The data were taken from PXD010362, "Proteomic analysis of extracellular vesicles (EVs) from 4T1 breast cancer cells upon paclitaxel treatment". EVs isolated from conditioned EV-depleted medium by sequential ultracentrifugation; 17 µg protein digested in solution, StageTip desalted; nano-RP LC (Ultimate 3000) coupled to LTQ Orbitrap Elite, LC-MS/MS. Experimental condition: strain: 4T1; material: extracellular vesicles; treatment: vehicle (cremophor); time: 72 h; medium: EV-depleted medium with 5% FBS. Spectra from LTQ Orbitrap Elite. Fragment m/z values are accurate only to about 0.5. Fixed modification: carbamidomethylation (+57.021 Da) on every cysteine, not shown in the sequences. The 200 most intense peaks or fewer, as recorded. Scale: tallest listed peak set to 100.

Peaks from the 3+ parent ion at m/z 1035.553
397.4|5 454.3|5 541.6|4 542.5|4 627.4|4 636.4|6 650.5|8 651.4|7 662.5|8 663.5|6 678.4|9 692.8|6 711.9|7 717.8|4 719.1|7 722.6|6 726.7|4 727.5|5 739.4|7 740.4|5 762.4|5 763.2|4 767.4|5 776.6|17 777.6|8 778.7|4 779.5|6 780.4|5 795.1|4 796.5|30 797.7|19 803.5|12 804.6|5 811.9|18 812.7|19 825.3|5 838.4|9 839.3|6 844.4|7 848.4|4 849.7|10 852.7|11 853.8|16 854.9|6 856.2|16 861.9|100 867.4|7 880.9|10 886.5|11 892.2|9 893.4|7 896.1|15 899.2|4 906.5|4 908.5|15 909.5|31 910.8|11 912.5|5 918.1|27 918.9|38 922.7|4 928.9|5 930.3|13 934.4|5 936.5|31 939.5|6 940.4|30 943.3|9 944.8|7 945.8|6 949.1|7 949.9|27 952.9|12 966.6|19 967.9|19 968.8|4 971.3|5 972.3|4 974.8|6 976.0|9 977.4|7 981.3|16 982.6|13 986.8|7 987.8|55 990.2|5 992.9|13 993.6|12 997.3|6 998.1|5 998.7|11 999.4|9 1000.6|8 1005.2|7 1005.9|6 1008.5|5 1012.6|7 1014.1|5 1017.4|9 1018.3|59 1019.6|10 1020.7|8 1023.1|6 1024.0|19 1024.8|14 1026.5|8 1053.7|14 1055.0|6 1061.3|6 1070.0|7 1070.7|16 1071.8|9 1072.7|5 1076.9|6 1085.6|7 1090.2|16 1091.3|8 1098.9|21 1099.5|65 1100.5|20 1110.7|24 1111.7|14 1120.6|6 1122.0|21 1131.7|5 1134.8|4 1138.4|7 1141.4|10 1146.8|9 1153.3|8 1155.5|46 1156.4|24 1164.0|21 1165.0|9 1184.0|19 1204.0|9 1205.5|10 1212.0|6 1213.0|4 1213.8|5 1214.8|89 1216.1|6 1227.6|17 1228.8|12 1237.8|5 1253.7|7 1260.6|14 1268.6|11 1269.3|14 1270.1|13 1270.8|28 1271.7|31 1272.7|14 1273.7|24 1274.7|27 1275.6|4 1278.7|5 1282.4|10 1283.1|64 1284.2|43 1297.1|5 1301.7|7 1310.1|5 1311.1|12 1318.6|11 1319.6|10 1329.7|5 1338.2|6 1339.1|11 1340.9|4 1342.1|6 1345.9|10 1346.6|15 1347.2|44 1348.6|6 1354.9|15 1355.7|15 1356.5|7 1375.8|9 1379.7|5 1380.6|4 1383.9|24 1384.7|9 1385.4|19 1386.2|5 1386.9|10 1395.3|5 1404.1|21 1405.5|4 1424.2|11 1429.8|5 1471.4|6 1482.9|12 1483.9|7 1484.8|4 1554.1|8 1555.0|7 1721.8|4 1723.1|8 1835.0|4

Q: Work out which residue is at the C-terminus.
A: K, that is, lysine.

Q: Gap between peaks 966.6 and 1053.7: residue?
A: With a residue mass of 87.0, serine (S) matches the gap of 87.1.

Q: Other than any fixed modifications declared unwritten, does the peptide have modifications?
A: The answer is no.

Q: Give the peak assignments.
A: 397.4 y3, 678.4 b5, 739.4 y7, 796.5 y8, 797.7 y8 13C, 811.9 b13++, 852.7 b14-H2O++, 861.9 b14++, 908.5 b7, 909.5 y9, 918.1 b15++, 966.6 y10, 1053.7 y11, 1098.9 b19++, 1099.5 y21++, 1110.7 y12, 1111.7 y12 13C, 1155.5 b20++, 1164.0 y22++, 1184.0 b21++, 1227.6 b9, 1228.8 b9 13C, 1268.6 b23++, 1270.8 y13, 1283.1 y24++, 1345.9 b25-H2O++, 1354.9 b25++, 1383.9 y14, 1482.9 y15, 1483.9 y15 13C, 1721.8 b14, 1835.0 b15

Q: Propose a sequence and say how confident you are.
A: WLLQHTEYRPQVAVICGSGLGGLTAHLK
Est. probability: 99%